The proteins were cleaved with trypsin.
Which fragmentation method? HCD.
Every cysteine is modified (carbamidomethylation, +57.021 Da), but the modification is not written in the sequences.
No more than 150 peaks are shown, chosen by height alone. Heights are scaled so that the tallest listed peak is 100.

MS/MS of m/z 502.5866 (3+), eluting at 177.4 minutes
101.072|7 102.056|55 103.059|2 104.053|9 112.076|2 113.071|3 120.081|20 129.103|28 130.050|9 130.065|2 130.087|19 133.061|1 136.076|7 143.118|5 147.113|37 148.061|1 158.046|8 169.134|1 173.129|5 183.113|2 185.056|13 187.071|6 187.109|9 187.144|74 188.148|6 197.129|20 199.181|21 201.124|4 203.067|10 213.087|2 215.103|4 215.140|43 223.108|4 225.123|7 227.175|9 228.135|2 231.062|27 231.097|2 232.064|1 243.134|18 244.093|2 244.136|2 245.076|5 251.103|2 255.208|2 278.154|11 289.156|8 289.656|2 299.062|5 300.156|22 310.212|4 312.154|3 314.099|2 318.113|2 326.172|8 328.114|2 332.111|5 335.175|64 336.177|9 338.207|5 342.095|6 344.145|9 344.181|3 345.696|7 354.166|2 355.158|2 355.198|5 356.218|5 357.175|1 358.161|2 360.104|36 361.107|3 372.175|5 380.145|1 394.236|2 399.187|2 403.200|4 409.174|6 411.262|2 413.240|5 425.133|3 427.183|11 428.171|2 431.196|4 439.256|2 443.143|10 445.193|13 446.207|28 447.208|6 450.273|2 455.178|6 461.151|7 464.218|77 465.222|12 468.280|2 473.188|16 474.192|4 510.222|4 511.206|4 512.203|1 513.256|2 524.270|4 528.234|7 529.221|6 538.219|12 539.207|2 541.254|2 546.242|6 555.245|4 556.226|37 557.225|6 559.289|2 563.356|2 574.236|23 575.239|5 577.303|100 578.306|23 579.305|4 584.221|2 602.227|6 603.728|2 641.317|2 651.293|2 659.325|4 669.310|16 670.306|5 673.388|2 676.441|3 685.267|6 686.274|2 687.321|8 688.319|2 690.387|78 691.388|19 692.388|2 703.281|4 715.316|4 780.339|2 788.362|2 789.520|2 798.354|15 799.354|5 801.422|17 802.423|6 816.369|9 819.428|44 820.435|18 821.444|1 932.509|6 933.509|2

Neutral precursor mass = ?
The value is 1504.738 Da, the product of (m/z − 1.00728) and 3.

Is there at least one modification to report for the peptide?
Yes, report deamidation on N3.

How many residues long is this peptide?
Residue count: 13.

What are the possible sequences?
#1 TLN(+0.98)DELEIIEGMK: confident, 99%

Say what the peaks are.
immonium E 102.056, immonium E iso1 103.059, immonium M 104.053, y1-H2O 129.103, y1-NH3 130.087, y1 147.113, int. EG 187.071, a2 187.144, a2 iso1 188.148, b2-H2O 197.129, int. II-CO 199.181, int. N(+0.98)D-CO 203.067, b2 215.140, int. EL-H2O 225.123, int. II 227.175, int. N(+0.98)D 231.062, int. N(+0.98)D iso1 232.064, int. EL 243.134, int. EL iso1 244.136, int. DE 245.076, y2 278.154, y5++ 289.156, y5++ iso1 289.656, int. IEG 300.156, b3-H2O 312.154, int. EGM 318.113, y3 335.175, y3 iso1 336.177, int. LEI-H2O 338.207, int. N(+0.98)DE-H2O 342.095, int. LN(+0.98)D 344.145, y6++ 345.696, int. ELE-H2O 354.166, int. LEI 356.218, int. DEL 358.161, int. N(+0.98)DE 360.104, int. N(+0.98)DE iso1 361.107, int. ELE 372.175, int. IIEG 413.240, b4-H2O 427.183, b4-NH3 428.171, int. IEGM 431.196, b4 445.193, y4-H2O 446.207, y4-H2O iso1 447.208, y4 464.218, y4 iso1 465.222, int. LN(+0.98)DE 473.188, int. LN(+0.98)DE iso1 474.192, a5 546.242, b5-H2O 556.226, b5-H2O iso1 557.225, y5-H2O 559.289, b5 574.236, b5 iso1 575.239, y5 577.303, y5 iso1 578.306, y5 iso2 579.305, a6 659.325, b6-H2O 669.310, b6 687.321, b6 iso1 688.319, y6 690.387, y6 iso1 691.388, y6 iso2 692.388, b7-H2O 798.354, b7-H2O iso1 799.354, y7-H2O 801.422, y7-H2O iso1 802.423, b7 816.369, y7 819.428, y7 iso1 820.435, y7 iso2 821.444, y8 932.509, y8 iso1 933.509

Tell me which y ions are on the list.
y1, y2, y3, y4, y5, y6, y7 and y8.

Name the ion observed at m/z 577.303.
m/z 577.303 is y5: the last 5 residues (IEGMK), charge 1+.

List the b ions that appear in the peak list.
b2, b4, b5, b6 and b7.